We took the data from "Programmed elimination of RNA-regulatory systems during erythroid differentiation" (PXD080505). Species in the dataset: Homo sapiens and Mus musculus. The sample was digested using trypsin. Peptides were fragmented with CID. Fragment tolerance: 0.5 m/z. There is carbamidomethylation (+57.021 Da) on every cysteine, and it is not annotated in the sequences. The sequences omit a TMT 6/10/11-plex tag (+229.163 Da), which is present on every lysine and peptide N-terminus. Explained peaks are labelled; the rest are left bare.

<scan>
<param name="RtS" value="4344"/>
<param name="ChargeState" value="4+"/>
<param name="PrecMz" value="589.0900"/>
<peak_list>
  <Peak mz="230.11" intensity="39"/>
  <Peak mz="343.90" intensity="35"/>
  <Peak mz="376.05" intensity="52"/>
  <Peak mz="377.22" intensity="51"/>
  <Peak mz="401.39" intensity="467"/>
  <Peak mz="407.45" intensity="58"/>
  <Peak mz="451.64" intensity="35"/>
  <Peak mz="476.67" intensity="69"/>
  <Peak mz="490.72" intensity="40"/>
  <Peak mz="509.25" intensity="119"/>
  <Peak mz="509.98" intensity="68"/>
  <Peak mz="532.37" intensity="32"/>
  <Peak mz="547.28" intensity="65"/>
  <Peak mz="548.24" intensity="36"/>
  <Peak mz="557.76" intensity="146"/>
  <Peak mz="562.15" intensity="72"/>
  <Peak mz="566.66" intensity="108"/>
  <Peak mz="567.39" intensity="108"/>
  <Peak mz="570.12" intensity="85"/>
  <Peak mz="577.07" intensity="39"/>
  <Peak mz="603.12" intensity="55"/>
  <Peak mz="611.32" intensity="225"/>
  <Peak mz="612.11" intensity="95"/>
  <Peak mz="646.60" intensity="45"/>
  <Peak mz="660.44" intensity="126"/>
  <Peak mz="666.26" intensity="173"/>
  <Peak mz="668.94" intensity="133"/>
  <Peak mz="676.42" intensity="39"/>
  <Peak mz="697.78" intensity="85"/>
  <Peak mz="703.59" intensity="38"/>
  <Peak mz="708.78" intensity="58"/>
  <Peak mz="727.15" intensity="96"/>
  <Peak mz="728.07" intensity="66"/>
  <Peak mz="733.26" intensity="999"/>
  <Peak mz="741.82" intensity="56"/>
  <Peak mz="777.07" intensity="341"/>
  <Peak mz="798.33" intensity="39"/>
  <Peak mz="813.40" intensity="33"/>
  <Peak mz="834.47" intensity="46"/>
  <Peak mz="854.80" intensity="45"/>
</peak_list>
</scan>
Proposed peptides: unassigned
Measured neutral mass: 2352.331 Da